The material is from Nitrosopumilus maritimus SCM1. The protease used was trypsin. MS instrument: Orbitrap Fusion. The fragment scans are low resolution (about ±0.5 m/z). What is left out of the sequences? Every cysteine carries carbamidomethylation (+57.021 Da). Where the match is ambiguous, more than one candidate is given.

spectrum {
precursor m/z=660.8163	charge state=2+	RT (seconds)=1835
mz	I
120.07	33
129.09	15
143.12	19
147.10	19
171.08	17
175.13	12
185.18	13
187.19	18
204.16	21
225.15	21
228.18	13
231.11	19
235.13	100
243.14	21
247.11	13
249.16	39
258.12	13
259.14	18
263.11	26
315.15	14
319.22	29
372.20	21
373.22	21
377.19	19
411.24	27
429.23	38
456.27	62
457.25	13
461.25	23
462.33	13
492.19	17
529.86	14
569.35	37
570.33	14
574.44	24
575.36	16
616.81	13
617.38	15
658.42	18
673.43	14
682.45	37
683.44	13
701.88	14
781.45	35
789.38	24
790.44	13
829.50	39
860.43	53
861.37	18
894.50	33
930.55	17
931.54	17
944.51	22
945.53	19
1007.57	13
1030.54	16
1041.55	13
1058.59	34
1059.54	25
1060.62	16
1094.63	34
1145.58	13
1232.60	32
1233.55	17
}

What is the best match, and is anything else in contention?
DFNDFLIHDGK (prob. 99%)

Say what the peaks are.
120.07: immonium F
129.09: y1-H2O+
147.10: y1+
187.19: y2-NH3+
204.16: y2+
235.13: a2+
263.11: b2+
319.22: y3+
377.19: b3+
456.27: y4+
457.25: y4+ isotope
492.19: b4+
529.86: y9++
569.35: y5+
570.33: y5+ isotope
682.45: y6+
683.44: y6+ isotope
829.50: y7+
944.51: y8+
1041.55: y9-NH3+
1058.59: y9+
1059.54: y9+ isotope

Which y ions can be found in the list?
y1, y2, y3, y4, y5, y6, y7, y8 and y9.

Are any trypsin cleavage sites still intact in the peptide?
Missed cleavages: none.